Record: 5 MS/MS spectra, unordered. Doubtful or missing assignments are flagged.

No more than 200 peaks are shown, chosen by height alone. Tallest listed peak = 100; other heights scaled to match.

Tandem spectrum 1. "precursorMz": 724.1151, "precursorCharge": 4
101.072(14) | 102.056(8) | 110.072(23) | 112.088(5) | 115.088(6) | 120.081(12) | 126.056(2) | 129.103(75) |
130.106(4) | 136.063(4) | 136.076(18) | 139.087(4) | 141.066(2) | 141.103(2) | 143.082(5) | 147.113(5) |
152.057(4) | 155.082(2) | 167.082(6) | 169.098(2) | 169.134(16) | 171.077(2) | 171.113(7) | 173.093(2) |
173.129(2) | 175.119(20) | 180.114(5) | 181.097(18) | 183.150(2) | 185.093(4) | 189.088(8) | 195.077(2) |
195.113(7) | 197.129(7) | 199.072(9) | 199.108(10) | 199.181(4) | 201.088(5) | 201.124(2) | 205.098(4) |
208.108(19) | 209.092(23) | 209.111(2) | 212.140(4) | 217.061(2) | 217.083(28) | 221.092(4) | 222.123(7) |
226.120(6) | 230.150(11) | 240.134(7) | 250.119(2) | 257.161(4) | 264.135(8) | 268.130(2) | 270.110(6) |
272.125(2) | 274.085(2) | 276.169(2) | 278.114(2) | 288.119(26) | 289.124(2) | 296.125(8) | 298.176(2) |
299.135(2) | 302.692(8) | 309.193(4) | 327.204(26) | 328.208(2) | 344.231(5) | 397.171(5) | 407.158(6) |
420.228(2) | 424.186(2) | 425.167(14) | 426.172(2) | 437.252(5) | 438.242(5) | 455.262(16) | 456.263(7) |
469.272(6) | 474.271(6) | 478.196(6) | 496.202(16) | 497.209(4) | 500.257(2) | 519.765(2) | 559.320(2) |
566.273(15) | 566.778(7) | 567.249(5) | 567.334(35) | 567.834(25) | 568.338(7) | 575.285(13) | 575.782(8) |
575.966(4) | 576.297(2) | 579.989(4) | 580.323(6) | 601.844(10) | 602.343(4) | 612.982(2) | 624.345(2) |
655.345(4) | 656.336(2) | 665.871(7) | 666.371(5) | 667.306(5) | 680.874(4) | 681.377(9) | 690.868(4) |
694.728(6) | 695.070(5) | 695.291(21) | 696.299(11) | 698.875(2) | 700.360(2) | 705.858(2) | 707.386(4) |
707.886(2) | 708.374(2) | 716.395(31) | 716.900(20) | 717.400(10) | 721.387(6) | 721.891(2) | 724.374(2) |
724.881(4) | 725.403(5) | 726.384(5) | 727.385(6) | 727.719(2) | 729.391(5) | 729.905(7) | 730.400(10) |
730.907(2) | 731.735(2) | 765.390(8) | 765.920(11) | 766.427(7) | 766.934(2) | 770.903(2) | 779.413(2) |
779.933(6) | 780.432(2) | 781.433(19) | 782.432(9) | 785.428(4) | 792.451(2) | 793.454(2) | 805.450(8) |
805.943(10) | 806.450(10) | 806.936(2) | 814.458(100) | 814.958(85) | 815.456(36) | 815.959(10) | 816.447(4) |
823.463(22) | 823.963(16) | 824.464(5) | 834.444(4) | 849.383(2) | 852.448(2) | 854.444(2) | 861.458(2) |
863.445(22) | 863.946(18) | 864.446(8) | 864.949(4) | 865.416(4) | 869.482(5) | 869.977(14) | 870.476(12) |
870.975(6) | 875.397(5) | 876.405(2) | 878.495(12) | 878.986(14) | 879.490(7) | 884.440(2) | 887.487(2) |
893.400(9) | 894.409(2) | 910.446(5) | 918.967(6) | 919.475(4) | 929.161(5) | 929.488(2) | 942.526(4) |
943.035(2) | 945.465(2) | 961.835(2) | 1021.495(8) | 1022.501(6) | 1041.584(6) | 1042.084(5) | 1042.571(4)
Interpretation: unassigned
Precursor neutral mass: 2892.431 Da

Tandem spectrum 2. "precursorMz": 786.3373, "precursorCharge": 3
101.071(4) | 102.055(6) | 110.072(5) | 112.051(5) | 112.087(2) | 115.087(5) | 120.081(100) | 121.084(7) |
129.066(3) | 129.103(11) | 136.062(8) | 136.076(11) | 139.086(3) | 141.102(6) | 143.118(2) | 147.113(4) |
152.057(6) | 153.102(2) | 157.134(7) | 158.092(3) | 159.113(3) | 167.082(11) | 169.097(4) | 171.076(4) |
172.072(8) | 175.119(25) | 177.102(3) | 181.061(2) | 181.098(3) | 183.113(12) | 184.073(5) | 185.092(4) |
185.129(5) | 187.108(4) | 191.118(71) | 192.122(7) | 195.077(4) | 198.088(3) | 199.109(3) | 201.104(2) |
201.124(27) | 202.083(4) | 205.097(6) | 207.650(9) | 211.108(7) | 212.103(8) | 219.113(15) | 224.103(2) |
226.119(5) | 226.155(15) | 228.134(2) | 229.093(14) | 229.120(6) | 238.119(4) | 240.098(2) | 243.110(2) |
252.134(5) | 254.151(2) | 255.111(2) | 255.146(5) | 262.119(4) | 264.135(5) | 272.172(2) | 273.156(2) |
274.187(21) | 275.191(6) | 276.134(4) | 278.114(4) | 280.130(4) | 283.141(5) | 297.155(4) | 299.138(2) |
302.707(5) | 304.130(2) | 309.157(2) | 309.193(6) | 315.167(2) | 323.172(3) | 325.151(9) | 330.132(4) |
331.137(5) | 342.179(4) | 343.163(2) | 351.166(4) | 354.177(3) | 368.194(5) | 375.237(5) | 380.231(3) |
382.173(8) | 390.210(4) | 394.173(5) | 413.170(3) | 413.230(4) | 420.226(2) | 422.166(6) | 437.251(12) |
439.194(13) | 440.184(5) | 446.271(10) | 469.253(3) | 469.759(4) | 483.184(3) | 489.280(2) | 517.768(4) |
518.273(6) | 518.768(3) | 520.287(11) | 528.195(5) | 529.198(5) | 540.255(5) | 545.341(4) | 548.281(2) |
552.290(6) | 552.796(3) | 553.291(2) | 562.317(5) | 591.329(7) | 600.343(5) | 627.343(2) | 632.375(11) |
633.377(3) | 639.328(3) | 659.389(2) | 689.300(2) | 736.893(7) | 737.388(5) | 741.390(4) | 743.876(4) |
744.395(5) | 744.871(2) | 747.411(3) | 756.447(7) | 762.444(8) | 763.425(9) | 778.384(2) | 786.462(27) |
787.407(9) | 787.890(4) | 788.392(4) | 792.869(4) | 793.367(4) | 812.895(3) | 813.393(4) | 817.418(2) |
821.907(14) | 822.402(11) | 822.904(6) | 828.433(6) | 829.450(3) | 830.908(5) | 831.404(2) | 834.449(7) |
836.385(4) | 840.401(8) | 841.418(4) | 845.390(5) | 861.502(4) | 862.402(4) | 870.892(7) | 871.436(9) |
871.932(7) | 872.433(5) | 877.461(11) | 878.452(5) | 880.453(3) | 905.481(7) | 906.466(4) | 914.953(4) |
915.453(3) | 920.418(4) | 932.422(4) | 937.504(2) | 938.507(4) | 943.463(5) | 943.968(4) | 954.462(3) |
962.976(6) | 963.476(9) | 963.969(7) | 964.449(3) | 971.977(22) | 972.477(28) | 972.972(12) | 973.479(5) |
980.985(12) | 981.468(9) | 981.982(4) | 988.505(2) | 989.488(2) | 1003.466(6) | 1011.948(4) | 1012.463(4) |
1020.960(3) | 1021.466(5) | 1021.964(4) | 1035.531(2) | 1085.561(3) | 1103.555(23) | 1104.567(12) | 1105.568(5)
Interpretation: AFGGSVS[Phospho]SGSRT[Phospho]PENMSVASLR
Posterior probability: 0.25
Also possible: AFGGS[Phospho]VSSGSRT[Phospho]PENMSVASLR 0.25; AFGGSVS[Phospho]SGS[Phospho]RTPENMSVASLR 0.15; AFGGS[Phospho]VSSGS[Phospho]RTPENMSVASLR 0.10
These differ only in where the modification sits.
Precursor neutral mass: 2355.990 Da
Fragment matches (first sequence):
- 102.06: immonium E
- 112.09: immonium R-NH3
- 120.08: immonium F
- 121.08: immonium F 13C
- 158.09: y1-NH3+
- 175.12: y1+
- 184.07: internal GGS-H2O
- 191.12: a2+
- 192.12: a2+ 13C
- 201.10: b2-H2O+
- 202.08: internal GGS
- 219.11: b2+
- 262.12: internal FGG
- 276.13: b3+
- 375.24: y3+
- 446.27: y4+
- 545.34: y5+
- 552.29: y10++
- 552.80: y10++ 13C
- 553.29: y10++ 13C2
- 632.38: y6+
- 633.38: y6+ 13C
- 743.88: y14-H3PO4++
- 763.43: y7+
- 792.87: y14++
- 793.37: y14++ 13C
- 836.39: y15++
- 870.89: y16-H3PO4++
- 877.46: y8+
- 878.45: y8+ 13C
- 920.42: y17-H3PO4++
- 988.51: y9-H2O+
- 989.49: y9-NH3+
- 1020.96: y20-H3PO4++
- 1021.47: y20-H3PO4++ 13C
- 1021.96: y20-H3PO4++ 13C2
- 1085.56: y10-H2O+
- 1103.56: y10+
- 1104.57: y10+ 13C
- 1105.57: y10+ 13C2

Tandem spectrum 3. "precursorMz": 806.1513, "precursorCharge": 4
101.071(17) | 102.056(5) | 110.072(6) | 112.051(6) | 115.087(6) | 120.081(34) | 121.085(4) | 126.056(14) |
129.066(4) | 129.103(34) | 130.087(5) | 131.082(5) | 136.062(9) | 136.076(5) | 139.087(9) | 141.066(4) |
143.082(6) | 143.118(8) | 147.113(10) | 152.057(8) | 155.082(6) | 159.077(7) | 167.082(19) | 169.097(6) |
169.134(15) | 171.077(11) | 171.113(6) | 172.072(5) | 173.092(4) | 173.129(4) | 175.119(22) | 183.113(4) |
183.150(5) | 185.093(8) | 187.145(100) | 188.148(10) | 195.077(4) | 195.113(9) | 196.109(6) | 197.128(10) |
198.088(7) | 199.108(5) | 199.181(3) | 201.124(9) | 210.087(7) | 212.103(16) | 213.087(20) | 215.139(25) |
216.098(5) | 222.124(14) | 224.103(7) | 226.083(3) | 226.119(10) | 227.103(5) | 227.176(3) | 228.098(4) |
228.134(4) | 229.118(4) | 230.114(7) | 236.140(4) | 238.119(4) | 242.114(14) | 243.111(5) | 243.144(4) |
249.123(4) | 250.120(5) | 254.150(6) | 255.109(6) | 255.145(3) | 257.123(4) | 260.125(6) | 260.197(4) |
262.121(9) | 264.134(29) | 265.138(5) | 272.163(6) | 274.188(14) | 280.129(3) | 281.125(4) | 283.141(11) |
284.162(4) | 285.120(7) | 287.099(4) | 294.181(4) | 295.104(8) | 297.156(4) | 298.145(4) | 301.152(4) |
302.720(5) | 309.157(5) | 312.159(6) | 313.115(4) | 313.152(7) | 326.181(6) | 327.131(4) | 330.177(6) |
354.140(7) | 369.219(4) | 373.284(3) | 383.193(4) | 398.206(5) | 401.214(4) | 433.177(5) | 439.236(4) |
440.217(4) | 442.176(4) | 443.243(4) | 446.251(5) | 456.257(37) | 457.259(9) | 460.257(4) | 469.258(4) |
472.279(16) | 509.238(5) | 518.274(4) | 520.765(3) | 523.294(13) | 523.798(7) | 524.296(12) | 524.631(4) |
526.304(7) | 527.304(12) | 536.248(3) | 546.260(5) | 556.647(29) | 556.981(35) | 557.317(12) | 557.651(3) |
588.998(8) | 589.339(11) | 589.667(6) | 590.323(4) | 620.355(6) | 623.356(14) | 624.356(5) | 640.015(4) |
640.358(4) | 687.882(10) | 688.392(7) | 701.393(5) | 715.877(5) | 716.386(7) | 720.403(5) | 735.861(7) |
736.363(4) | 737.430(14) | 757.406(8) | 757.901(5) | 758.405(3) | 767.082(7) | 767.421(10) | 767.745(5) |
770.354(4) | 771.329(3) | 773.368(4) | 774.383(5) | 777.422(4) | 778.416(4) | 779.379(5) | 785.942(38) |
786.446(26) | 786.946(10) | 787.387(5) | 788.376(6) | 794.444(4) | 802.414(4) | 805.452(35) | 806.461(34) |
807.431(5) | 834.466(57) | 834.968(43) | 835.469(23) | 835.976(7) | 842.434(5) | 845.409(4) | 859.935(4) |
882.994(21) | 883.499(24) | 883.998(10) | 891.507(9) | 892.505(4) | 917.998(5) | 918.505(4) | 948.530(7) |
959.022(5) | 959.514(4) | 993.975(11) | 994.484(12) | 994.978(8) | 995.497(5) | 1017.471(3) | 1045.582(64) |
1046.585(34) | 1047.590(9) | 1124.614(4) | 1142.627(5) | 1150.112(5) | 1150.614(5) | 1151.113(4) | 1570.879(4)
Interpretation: unidentified
Precursor neutral mass: 3220.576 Da

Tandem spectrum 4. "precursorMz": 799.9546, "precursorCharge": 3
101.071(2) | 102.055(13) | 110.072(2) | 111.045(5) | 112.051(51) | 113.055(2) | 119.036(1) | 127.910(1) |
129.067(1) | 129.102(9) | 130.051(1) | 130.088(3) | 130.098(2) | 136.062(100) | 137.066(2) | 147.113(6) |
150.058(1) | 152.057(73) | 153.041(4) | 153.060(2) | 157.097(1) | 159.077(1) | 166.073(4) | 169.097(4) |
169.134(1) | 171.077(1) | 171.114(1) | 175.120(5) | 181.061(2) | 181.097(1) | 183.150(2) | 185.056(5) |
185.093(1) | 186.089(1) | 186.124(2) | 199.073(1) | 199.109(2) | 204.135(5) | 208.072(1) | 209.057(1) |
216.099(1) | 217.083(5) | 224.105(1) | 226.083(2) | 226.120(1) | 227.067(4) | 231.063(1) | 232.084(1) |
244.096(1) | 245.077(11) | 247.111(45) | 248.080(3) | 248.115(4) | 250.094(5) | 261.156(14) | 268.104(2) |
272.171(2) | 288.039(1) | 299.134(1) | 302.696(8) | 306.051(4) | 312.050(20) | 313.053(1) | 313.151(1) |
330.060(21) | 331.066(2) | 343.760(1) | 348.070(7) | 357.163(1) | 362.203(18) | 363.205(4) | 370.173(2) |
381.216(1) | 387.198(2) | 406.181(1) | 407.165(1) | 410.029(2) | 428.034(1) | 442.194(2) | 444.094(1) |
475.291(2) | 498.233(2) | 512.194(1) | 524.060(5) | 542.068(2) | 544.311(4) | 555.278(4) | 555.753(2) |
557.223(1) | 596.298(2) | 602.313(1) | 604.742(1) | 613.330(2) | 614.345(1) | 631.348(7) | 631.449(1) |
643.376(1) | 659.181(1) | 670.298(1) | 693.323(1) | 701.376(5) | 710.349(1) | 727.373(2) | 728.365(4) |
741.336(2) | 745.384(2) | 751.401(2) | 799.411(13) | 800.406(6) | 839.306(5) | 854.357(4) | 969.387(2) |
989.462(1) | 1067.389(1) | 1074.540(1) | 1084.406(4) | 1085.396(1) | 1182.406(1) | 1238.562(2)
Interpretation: no reliable match
Precursor neutral mass: 2396.842 Da

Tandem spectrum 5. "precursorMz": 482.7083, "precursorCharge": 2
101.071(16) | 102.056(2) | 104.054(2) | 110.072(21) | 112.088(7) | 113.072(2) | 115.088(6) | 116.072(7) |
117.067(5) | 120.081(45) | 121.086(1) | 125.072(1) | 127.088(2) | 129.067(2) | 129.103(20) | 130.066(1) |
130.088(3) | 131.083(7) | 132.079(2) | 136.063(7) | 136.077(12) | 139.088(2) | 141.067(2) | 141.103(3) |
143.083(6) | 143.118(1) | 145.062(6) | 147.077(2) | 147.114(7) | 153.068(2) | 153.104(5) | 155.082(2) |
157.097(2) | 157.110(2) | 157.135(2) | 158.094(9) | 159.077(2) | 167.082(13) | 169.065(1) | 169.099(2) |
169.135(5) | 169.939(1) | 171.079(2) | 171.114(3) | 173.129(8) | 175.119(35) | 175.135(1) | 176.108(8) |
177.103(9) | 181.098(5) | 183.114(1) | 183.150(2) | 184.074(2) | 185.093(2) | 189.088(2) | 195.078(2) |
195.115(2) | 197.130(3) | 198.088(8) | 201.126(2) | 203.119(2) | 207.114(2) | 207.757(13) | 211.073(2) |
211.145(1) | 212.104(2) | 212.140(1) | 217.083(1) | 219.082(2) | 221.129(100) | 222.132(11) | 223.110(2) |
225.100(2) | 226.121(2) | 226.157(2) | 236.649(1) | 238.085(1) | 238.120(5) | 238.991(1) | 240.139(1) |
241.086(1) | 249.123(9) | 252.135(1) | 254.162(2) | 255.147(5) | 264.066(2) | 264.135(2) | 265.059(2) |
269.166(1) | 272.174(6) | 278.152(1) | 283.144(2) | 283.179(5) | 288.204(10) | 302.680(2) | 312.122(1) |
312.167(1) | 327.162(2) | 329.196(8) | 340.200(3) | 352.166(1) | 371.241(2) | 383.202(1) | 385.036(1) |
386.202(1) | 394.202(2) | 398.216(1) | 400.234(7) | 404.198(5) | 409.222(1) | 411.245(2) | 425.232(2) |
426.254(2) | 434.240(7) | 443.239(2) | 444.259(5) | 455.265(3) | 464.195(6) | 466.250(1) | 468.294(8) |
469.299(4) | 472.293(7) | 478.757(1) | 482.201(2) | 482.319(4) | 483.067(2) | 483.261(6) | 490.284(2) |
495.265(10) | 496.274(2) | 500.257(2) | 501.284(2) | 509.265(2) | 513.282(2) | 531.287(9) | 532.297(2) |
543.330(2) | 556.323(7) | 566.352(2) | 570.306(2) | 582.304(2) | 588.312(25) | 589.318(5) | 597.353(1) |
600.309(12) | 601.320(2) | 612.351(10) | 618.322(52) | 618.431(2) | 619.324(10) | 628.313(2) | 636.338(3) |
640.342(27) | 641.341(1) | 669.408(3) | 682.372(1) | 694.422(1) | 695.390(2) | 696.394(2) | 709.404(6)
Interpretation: TFSSS[Phospho]SLR
Posterior probability: 0.45
Also possible: TFSS[Phospho]SSLR 0.20; TFSSSS[Phospho]LR 0.20; TFS[Phospho]SSSLR 0.10
These differ only in where the modification sits.
Precursor neutral mass: 963.402 Da
Fragment matches (first sequence):
- 112.09: immonium R-NH3
- 120.08: immonium F
- 121.09: immonium F 13C
- 157.11: y1-H2O+
- 158.09: y1-NH3+
- 175.12: y1+
- 221.13: a2+
- 222.13: a2+ 13C
- 249.12: b2+
- 288.20: y2+
- 383.20: y7-H3PO4++
- 444.26: y4-H3PO4+
- 531.29: y5-H3PO4+
- 532.30: y5-H3PO4+ 13C
- 618.32: y6-H3PO4+
- 619.32: y6-H3PO4+ 13C

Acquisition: Species sampled: Neurospora crassa. Mycelia lysed, reduced, alkylated, trypsin digested, C18 desalted; 200 µg peptides enriched for phosphopeptides by Fe3+-NTA IMAC; label-free LC-MS/MS on Q Exactive (HF) for global and phospho-proteome.